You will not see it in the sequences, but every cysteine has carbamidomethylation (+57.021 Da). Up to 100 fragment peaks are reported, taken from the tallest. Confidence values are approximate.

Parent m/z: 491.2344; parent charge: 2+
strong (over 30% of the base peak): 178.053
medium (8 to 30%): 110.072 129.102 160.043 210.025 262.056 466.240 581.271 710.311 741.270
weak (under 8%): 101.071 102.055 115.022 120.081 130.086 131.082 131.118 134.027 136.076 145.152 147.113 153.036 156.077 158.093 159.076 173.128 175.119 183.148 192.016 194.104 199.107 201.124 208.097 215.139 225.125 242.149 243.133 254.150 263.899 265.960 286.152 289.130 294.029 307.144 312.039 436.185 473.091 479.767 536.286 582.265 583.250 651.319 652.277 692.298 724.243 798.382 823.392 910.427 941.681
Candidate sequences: {"ASLEDYQR": "confident"}
Calculated mass: 980.4563 Da
Precursor error: -2.1 ppm
Matched intensity: 26%
Neutral mass: 980.454 Da
Stretches of unproven order: Y6-Q7
Identified fragments: 175.119 is y1; 466.240 is y3; 581.271 is y4; 710.311 is y5; 823.392 is y6; 910.427 is y7; 159.076 is b2; 158.093 is y1-NH3; 286.152 is y2-NH3; 692.298 is y5-H2O; 254.150 is b3-H2O; 131.082 is a2; 101.071 is Imm-Q; 102.055 is Imm-E; 136.076 is Imm-Y

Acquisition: The proteins were cleaved with trypsin. Fragmentation was carried out by HCD, with Q Exactive as the instrument.